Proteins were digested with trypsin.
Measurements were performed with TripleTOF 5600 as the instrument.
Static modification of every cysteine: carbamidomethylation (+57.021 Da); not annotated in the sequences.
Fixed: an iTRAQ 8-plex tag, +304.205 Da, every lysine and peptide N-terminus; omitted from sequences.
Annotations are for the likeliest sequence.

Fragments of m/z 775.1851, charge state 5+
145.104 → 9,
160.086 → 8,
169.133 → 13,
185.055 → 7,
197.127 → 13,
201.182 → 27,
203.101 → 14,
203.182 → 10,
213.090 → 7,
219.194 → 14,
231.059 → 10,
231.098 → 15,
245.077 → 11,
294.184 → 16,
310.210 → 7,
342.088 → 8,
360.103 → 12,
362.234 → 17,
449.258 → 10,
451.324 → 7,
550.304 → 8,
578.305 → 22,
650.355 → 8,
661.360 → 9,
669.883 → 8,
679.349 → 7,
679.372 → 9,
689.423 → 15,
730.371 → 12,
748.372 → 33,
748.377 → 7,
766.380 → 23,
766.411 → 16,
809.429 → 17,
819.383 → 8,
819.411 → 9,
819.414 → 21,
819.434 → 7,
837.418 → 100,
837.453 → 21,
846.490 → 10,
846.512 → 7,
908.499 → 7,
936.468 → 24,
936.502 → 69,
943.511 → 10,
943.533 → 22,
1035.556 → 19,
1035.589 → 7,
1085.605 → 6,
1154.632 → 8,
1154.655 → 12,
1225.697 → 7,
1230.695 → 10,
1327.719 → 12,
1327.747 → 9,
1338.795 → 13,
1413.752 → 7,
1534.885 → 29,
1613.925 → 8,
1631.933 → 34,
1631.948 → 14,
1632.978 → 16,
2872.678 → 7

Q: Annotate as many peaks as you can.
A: {"837.418": "b6", "936.502": "b7", "1534.885": "y11", "766.380": "b5", "578.305": "b3", "819.414": "b6-18", "1035.556": "b8", "362.234": "b1", "809.429": "a6", "231.098": "ET internal", "689.423": "y3", "203.101": "ET-28 internal", "1631.948": "y12", "169.133": "PV-28 internal", "197.127": "PV internal", "1338.795": "y9", "360.103": "EDD internal", "1154.655": "y7", "245.077": "ED internal", "231.059": "DD internal", "449.258": "b2", "550.304": "a3", "1613.925": "y12-18", "669.883": "y9^2", "451.324": "y1", "1225.697": "y8", "310.210": "PVI internal", "679.349": "b4", "748.377": "b5-18", "908.499": "a7"}

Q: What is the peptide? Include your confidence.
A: GSETSAVVTEEDDDDEDAAPPVIAPRPDHTK
Conf.: near certain

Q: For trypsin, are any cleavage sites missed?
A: No, none.

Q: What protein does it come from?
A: Serine/threonine-protein kinase PAK 2 (Pak2, Q8CIN4), residues 161 to 191.